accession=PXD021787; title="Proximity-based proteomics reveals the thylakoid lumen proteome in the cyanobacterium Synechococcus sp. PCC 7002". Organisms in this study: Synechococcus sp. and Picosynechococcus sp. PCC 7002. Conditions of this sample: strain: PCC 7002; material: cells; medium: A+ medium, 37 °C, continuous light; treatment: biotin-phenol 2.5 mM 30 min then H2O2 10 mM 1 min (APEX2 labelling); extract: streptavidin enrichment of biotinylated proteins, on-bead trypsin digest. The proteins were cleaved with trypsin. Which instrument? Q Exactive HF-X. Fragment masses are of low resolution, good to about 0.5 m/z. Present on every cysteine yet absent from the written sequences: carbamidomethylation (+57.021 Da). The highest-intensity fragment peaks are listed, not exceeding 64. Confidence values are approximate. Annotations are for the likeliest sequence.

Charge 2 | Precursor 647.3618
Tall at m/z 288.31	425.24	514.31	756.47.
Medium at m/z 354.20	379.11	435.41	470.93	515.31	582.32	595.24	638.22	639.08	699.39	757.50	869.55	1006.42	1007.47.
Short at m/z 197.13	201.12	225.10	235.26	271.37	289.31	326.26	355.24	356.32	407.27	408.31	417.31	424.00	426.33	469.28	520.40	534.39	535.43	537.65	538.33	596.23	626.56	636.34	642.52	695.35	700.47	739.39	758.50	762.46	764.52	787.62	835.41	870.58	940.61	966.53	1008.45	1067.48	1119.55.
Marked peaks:
288.31,y2
417.31,y3
514.31,y4
642.52,y5
699.39,y6
756.47,y7
379.11,y7^2
869.55,y8
435.41,y8^2
940.61,y9
470.93,y9^2
535.43,y10^2
225.10,b2
354.20,b3
425.24,b4
538.33,b5
595.24,b6
1006.42,b10
1119.55,b11
739.39,y7-NH3
407.27,b4-H2O
520.40,b5-H2O
762.46,b8-H2O
197.13,a2
326.26,a3
638.22,precursor-H2O^2
355.24,b3 M+1
426.33,b4 M+1
515.31,y4 M+1
596.23,b6 M+1
700.47,y6 M+1
757.50,y7 M+1
870.58,y8 M+1
1007.47,b10 M+1
Match: [Gln->pyro-Glu]-QLEALGGKPELR, probability 99%
Mods: cyclisation to pyroglutamate on the N-terminus
Molecular formula: C57H96N16O18
Cleavages seen: 10 of 11
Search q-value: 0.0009
Observed mass: 1292.709 Da